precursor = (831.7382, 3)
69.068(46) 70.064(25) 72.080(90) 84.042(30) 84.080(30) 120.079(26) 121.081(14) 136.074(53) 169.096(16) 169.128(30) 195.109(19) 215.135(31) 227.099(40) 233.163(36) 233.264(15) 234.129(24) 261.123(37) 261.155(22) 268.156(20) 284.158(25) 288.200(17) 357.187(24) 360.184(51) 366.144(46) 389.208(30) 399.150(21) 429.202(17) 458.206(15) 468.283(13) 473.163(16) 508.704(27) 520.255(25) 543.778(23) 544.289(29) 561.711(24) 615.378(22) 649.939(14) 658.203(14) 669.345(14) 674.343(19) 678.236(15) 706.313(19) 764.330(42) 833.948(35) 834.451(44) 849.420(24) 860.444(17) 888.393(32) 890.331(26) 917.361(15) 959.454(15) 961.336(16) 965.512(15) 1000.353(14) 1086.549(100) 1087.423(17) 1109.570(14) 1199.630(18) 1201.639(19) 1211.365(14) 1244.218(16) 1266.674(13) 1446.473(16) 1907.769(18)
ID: FLQMADDNPYVIPEMDPTLRK (confidence 90%)
PTMs: none
Theoretical neutral mass: 2492.2080 Da
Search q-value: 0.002
Residues the ladder does not order: F1-L2, A5-D6, D7-V11, P13-E14, M15-K21
Interpreted peaks: y7 = 860.444; y9 = 1086.549; y9²⁺ = 543.778; y10 = 1199.630; b2 = 261.155; b3 = 389.208; b4 = 520.255; b6 = 706.313; b8-H2O = 917.361; a2 = 233.163; internal-PYV = 360.184; internal-PTLR = 468.283; internal-PEMD = 473.163; imm P = 70.064; imm V = 72.080; imm E-H2O = 84.042; imm K-NH3 = 84.080; imm F = 120.079; imm Y = 136.074; y9²⁺ M+1 = 544.289

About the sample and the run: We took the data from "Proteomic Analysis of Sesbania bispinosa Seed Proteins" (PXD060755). Conditions of this sample: organism: Sesbania bispinosa; material: seed; extract: Tris-HCl buffer extract, ammonium sulfate precipitated, SDS-PAGE in-gel tryptic digest. Protein cleavage by trypsin. Spectrometer: 6540 Q-TOF LC/MS.